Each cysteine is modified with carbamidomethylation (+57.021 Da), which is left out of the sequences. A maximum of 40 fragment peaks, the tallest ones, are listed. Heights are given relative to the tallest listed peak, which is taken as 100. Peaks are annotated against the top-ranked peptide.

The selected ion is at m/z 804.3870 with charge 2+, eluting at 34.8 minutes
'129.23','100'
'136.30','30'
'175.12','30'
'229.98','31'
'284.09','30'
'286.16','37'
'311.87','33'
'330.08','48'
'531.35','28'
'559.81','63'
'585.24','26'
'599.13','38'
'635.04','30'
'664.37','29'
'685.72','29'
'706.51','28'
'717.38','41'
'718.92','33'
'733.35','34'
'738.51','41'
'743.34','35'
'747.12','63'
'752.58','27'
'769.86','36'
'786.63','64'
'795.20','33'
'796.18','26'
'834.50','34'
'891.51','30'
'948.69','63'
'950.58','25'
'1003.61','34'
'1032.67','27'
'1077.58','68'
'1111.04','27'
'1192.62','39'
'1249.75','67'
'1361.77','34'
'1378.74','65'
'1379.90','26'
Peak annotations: 175.12 y(1)+ | 834.50 y(7)+ | 891.51 y(8)+ | 948.69 y(9)+ | 1077.58 y(10)+ | 1192.62 y(11)+ | 1249.75 y(12)+ | 1378.74 y(13)+ | 531.35 b(5)+ | 717.38 b(7)+ | 795.20 prec-H2O++ | 1379.90 y(13)+ isotope
Shortlist: {"TKEGDEGGPTFSLNR": "99%"}
Modified residues: none
Error: +0.5 ppm
Share of listed intensity explained: 33%

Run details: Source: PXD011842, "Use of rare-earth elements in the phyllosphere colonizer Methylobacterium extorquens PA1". Species sampled: Methylorubrum extorquens PA1. Conditions of this sample: strain: PA1; material: bacterial cells. The digesting enzyme was trypsin. For these measurements the instrument was Orbitrap Fusion and fragmentation was done by HCD. Expect fragment mass errors of up to 0.5 m/z.